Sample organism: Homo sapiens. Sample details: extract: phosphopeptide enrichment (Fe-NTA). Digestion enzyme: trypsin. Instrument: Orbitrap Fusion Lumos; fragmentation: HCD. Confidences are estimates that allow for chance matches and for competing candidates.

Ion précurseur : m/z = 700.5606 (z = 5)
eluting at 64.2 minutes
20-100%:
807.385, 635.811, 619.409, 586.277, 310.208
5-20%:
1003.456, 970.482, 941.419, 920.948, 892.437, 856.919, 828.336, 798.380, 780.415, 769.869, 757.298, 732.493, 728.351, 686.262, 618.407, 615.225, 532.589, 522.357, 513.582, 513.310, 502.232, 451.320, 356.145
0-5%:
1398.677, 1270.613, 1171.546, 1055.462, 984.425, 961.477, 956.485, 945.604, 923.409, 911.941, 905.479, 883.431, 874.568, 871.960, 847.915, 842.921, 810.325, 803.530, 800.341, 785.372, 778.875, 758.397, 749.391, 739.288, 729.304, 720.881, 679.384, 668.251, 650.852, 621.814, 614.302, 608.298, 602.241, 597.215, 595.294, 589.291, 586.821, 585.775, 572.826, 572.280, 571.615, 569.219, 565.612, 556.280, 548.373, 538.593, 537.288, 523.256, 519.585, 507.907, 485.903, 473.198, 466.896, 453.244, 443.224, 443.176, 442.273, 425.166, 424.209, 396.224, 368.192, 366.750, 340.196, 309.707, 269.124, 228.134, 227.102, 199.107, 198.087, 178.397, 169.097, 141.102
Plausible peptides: {"[TMTpro]-HAPS[Phospho]PEPAVQGTGVAGVPEESGDAAAIPAK[TMTpro]": "near certain"}
PTMs: a TMTpro tag on the N-terminus, phosphorylation on S4 and a TMTpro tag on K30; Mass error: -0.6 ppm; Bond coverage: 20 of 29; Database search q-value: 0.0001; Residues whose order the peaks leave open: P3-E6, P7-A8, P18-D23
Fragment ions: AP-CO internal at 141.102, AP internal at 169.097, PE-CO internal at 199.107, PE internal at 227.102, VQ internal at 228.134, y3^2+ at 310.208, b4-H3PO4^2+ at 340.196, PEE internal at 356.145, y4^2+ at 366.750, PAVQ internal at 396.224, b1 at 442.273, PEES internal at 443.176, y1 at 451.320, b6-H3PO4^2+ at 453.244, b6^2+ at 502.232, b2 at 513.310, y2 at 522.357, b8-H3PO4^2+ at 537.288, b8^2+ at 586.277, b9-H3PO4^2+ at 586.821, PEESGD internal at 615.225, y3 at 619.409, b9^2+ at 635.811, b10-H3PO4^2+ at 650.852, b4-H3PO4 at 679.384, b11^2+ at 728.351, y4 at 732.493, b13-H3PO4^2+ at 758.397, b12-H2O^2+ at 769.869, b12^2+ at 778.875, y13^2+ at 780.415, b13-H2O^2+ at 798.380, y5 at 803.530, b13^2+ at 807.385, b14-H2O^2+ at 847.915, b14^2+ at 856.919, b16-H3PO4^2+ at 871.960, y6 at 874.568, b15-H2O^2+ at 883.431, b15^2+ at 892.437, b6-H3PO4 at 905.479, b16-H2O^2+ at 911.941, b16^2+ at 920.948, y7 at 945.604, b17-H2O^2+ at 961.477, b17^2+ at 970.482, b6 at 1003.456, b8 at 1171.546, b9 at 1270.613, b10 at 1398.677